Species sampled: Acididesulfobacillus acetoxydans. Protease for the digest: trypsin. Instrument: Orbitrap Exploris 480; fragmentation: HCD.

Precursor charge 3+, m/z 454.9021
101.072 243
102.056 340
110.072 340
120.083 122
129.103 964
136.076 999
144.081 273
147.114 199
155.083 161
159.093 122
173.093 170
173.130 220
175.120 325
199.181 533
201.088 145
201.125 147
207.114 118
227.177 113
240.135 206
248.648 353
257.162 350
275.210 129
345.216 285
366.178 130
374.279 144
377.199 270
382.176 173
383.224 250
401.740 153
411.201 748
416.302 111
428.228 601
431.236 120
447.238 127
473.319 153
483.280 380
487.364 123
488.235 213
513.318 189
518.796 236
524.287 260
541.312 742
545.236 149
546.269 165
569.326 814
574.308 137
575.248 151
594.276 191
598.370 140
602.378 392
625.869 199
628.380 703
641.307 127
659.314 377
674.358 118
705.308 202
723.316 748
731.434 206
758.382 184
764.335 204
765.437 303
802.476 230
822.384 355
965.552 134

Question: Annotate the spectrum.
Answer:
- 147.114: y1 +K
- 447.238: y3 +NW
- 594.276: y4 +M[+15.9949]
- 723.316: y5 +E
- 822.384: y6 +V
- 428.228: b4
- 541.312: b5 +I
- 129.103: y1-H2O
- 705.308: y5-H2O
- 411.201: b4-NH3
- 524.287: b5-NH3
- 513.318: a5
- 101.072: Imm-Q
- 102.056: Imm-E
- 159.093: Imm-W

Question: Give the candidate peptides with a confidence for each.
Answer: KGQNIVEM[+15.9949]NWK
How sure: near certain, 98%
Likely interfering peptide: IITASIHPDKIR (3+), giving y1 175.120, b2 227.177, y3 416.302, y5 628.380, y6 765.437, y8 965.552